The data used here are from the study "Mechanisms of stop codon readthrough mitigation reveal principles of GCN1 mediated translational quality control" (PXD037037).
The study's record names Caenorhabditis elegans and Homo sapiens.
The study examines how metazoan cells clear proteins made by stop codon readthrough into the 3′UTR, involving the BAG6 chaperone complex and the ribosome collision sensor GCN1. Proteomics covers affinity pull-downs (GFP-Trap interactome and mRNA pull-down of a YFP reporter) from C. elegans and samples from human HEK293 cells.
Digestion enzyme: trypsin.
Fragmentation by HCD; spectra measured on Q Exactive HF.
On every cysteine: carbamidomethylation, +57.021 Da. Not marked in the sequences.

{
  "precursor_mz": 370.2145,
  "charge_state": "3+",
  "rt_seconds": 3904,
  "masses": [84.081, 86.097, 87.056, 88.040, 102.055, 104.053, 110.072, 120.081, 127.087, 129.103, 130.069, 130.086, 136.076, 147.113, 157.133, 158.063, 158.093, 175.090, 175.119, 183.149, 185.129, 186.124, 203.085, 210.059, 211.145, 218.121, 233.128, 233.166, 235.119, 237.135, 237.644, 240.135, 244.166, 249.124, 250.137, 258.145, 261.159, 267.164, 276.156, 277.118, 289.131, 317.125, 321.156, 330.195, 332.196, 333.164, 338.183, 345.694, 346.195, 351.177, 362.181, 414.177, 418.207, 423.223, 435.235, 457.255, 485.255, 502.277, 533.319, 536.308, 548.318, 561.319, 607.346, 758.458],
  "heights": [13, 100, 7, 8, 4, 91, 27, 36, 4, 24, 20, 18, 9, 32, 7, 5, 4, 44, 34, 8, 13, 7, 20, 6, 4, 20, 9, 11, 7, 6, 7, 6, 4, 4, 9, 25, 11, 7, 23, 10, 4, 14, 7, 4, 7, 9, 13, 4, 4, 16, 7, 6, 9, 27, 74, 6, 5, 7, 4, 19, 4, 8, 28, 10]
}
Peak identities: 86.097 = Imm-L/I, 87.056 = a1, 110.072 = Imm-H, 136.076 = Imm-Y, 158.093 = y1-17, 175.119 = y1, 186.124 = a2, 218.121 = y3(2+), 321.156 = y2-17, 333.164 = b3-18, 338.183 = y2, 351.177 = b3, 418.207 = y3-17, 435.235 = y3, 533.319 = a5, 548.318 = y4, 561.319 = b5, 758.458 = y6
Shortlist:
  NVHPIIPYR: confident
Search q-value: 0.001
Species: Caenorhabditis elegans
Order taken from the database: N1-H3, P4-I5